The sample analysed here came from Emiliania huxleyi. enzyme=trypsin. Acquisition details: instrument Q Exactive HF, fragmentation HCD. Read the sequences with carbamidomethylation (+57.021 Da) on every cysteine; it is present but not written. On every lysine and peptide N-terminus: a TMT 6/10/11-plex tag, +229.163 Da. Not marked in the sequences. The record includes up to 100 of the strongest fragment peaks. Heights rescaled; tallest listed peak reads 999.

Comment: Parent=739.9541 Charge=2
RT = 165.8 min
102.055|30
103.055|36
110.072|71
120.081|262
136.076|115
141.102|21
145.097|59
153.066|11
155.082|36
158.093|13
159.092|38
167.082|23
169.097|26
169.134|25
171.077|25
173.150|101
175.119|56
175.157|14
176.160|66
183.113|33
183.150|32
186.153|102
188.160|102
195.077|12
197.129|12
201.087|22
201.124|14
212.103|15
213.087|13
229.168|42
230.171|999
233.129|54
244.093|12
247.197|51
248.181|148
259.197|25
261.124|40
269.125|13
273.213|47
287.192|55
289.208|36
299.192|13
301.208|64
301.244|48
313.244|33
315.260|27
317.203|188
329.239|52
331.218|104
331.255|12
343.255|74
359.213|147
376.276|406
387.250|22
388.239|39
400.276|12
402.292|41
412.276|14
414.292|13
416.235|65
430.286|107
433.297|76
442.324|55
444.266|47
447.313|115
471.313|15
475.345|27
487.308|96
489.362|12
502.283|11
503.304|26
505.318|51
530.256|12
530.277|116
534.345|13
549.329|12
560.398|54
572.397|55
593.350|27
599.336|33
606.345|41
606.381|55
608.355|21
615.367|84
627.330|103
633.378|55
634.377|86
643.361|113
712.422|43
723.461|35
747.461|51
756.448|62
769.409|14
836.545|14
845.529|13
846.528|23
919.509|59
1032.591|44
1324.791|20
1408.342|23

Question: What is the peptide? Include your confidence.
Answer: GENLLYLAK
How sure: almost certain

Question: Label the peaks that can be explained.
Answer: 102.055: immonium E, 136.076: immonium Y, 230.171: intact tag, 259.197: a1, 287.192: b1, 376.276: y1, 388.239: a2, 416.235: b2, 430.286: y2-NH3, 447.313: y2, 502.283: a3, 530.277: b3, 560.398: y3, 615.367: a4, 643.361: b4, 723.461: y4, 756.448: b5, 836.545: y5, 919.509: b6, 1032.591: b7